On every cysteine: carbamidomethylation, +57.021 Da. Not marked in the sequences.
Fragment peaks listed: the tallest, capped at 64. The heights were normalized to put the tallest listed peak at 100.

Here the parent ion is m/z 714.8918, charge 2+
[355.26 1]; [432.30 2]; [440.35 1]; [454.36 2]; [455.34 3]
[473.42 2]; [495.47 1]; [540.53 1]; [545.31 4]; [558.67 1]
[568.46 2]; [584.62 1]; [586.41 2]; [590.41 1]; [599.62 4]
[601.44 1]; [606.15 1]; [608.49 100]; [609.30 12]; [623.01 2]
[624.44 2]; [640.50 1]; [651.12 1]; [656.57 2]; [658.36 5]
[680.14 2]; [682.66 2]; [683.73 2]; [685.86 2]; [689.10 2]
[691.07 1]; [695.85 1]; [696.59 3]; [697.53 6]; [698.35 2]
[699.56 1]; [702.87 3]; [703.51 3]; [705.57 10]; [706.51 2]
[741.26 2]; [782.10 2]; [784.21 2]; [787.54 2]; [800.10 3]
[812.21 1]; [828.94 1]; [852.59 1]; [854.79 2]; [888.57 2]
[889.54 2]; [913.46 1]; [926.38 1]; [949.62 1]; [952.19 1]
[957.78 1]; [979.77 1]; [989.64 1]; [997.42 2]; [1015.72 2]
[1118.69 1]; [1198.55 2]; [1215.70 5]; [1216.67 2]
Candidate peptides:
#1 GGVPETTELLKER | high
Mods: none
Molecular formula: C61H105N17O22
Calculated monoisotopic mass: 1427.7620 Da
Cleavages seen: 4 of 12
From protein: Aldehyde dehydrogenase, dimeric NADP-preferring (Aldh3a1, P11883)
Taxon: Rattus norvegicus
Precursor neutral mass: 1427.769 Da
Residues the ladder does not order: G1-V3, P4-E8, K11-R13
Annotation:
545.31 y4
608.49 y10^2+
624.44 b7-18
658.36 y5
705.57 precursor-18^2+
997.42 b10
1215.70 y10
1216.67 y10 iso1

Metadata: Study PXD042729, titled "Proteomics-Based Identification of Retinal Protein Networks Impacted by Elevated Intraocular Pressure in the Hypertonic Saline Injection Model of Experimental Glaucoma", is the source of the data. The specimen is from Rattus norvegicus. The protease used was trypsin. The experiment used LTQ Orbitrap Velos as its mass spectrometer. The fragment scans are low resolution (about ±0.5 m/z).